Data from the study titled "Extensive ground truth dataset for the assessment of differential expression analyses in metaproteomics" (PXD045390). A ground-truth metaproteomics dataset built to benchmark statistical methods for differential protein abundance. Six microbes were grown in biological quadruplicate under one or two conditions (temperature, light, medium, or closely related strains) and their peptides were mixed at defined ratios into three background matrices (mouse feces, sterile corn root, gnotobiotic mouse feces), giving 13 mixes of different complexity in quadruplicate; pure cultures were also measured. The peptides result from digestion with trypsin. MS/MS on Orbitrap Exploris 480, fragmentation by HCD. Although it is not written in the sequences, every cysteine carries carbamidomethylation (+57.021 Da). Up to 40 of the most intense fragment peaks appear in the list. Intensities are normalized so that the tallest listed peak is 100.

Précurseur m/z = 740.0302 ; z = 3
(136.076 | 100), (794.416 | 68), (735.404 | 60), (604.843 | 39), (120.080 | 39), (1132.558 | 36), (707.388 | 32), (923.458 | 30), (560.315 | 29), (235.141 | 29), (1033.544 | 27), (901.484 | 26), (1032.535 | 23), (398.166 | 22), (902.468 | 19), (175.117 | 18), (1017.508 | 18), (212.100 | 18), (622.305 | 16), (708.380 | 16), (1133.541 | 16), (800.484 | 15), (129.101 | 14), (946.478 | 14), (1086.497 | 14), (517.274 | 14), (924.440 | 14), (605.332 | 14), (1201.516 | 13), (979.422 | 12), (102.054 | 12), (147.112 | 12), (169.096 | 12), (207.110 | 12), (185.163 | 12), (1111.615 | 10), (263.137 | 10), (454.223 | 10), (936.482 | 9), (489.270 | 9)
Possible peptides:
#1 APLPGGEIPNADYESFANSLR 0.90
Mods: none
Elemental formula: C98H148N26O33
Bond coverage: 9 of 20
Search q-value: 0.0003
Measured neutral mass: 2217.069 Da
Marked peaks:
102.054: imm E
120.080: imm F
136.076: imm Y
169.096: b2+
175.117: y1+
398.166: internal PNAD
489.270: y4+
560.315: y5+
707.388: y6+
735.404: b8+
794.416: y7+
923.458: y8+
1132.558: b12+